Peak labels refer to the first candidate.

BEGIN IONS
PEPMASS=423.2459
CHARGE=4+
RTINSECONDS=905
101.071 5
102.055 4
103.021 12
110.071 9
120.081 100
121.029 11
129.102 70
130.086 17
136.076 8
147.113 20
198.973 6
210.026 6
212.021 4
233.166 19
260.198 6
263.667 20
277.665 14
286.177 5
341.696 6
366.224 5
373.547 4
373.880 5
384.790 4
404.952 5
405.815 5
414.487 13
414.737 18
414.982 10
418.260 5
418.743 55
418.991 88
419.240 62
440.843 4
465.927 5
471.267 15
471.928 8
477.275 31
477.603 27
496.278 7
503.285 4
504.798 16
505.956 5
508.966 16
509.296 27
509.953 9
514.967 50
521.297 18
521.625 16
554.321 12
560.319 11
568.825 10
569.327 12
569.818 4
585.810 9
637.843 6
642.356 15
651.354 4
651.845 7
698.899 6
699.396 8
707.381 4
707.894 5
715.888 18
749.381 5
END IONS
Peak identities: 147.11 y1 +K; 260.20 y2 +I; 504.80 y8++; 568.83 y9++ +Q; 477.28 y11+++ +RH; 514.97 y12+++ +I; 554.32 b4; 277.67 b4++; 341.70 b5++ +Q; 651.85 b10++; 715.89 b11++ +K; 129.10 y1-H2O; 130.09 y1-NH3; 496.28 y8-NH3++; 560.32 y9-NH3++; 707.38 b11-NH3++; 233.17 a2; 418.74 parent-H2O++++; 418.99 parent-NH3++++; 419.24 internal RYV; 101.07 imm. Q; 110.07 imm. H; 120.08 imm. F; 136.08 imm. Y; 569.33 y9++ M+1
Best match: FIRHQSDRYVKIK
Reliability: 0.99
Modifications: none; Formula: C77H124N24O19; Calculated monoisotopic mass: 1688.9475 Da; Mass error: +4.2 ppm; Bond coverage: 7 of 12; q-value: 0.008; Taxon: Homo sapiens; Stretches of unproven order: R3-H4, S6-V10

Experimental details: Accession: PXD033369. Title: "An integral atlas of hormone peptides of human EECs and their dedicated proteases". Sample organism: Homo sapiens. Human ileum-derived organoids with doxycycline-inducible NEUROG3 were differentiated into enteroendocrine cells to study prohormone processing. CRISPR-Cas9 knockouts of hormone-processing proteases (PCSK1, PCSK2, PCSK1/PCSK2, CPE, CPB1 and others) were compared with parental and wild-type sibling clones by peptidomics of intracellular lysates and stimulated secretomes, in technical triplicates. Sample details: genotype: CPE knockout. Digestion protocol: none (no protease). Data acquired on Orbitrap Exploris 480.